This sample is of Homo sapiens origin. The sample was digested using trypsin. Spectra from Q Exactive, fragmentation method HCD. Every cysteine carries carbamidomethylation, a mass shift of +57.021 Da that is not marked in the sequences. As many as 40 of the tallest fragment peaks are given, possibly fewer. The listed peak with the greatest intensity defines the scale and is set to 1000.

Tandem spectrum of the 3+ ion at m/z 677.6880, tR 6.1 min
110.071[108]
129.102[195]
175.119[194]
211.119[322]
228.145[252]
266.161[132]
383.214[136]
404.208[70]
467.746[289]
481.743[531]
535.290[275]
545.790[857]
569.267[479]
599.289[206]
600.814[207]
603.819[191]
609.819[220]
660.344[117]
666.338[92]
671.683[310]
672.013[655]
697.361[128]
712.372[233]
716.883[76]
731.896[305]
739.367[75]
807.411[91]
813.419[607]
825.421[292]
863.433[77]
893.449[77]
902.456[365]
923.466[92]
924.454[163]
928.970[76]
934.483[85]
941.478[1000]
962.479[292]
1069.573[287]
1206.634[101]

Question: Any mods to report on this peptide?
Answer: Yes, the following: deamidation on N5.

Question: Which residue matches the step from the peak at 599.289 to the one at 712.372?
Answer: The spacing of 113.083 matches leucine or isoleucine (L/I), whose residue mass is 113.084.

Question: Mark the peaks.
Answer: 175.119 is y1 +R; 383.214 is y3 +HA; 599.289 is y5 +SE; 712.372 is y6 +L; 813.419 is y7 +T; 941.478 is y8 +Q; 1069.573 is y9 +K; 535.290 is y9++; 1206.634 is y10 +H; 603.819 is y10++; 731.896 is y12++ +KQ; 902.456 is y15++ +PEN[Deamidated]; 228.145 is b2 +AR; 569.267 is b5 +PEN[Deamidated]; 697.361 is b6 +K; 825.421 is b7 +Q; 962.479 is b8 +H; 481.743 is b8++; 545.790 is b9++ +K; 609.819 is b10++ +Q; 660.344 is b11++ +T; 716.883 is b12++ +L; 893.449 is b15++ +SEH; 928.970 is b16++ +A; 923.466 is y8-H2O; 924.454 is y8-NH3; 211.119 is b2-NH3; 807.411 is b7-H2O; 404.208 is b7-H2O++; 600.814 is b10-H2O++; 934.483 is a8; 671.683 is p-H2O+++; 672.013 is p-NH3+++; 266.161 is int(HK); 110.071 is imm(H)

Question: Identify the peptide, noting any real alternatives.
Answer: ARPEN[Deamidated]KQHKQTLSEHAR
Reliability: 95%